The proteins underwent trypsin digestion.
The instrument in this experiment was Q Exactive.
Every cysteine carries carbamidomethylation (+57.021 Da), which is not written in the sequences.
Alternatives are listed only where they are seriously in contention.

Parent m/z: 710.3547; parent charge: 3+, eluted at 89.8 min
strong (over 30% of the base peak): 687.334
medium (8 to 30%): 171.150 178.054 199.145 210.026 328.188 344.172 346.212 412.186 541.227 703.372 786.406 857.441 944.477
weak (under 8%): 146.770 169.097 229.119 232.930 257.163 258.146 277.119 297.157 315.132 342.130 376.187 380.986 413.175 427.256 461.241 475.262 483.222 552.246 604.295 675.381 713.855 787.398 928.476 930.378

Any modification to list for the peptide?
No modifications to list.

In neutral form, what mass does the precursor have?
Evaluating 3 × (m/z − 1.00728) gives 2128.042 Da.

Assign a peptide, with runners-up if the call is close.
VVEVFEPAGADASAVPEDAQK
Confidence in the match: 0.99
Alternatives: none close

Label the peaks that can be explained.
346.212 = y_3; 461.241 = y_4; 687.334 = y_6; 344.172 = y_6^2+; 786.406 = y_7; 857.441 = y_8; 944.477 = y_9; 713.855 = y_15^2+; 199.145 = b_2; 328.188 = b_3; 427.256 = b_4; 703.372 = b_6; 928.476 = b_9; 257.163 = y_2-18; 258.146 = y_2-17; 171.150 = a_2; 675.381 = a_6; 169.097 = internal PA; 229.119 = internal VE; 277.119 = internal FE; 297.157 = internal PAGA; 315.132 = internal DAQ; 342.130 = internal PED; 376.187 = internal EVF; 412.186 = internal PAGAD; 475.262 = internal VEVF; 483.222 = internal PAGADA; 541.227 = internal PEDAQ

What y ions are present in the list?
y3, y4, y6, y7, y8, y9 and y15.